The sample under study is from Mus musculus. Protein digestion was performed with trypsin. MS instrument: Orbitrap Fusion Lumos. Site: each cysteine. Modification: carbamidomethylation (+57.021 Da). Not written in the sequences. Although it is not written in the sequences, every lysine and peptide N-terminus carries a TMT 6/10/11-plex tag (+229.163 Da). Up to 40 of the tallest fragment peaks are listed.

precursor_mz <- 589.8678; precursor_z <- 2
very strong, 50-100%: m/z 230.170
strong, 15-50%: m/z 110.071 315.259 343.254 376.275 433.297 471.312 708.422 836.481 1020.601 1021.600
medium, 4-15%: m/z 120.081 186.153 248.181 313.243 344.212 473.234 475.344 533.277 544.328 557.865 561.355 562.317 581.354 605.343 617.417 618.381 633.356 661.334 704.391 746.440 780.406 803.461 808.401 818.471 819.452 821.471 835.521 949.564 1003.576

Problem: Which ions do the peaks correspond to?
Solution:
- y1 +K, 376.28
- y2 +V, 475.34
- y4 +AA, 617.42
- y6 +FA, 835.52
- b1 +N, 344.21
- b3 +FA, 562.32
- b4 +A, 633.36
- b5 +A, 704.39
- b6 +V, 803.46
- precursor-NH3++, 581.35
- imm(F), 120.08
- tag ion, 230.17

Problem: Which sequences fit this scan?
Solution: NFAAAVK (very strong, 99%)

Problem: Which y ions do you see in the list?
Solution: y1, y2, y4 and y6.

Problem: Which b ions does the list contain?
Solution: b1, b3, b4, b5 and b6.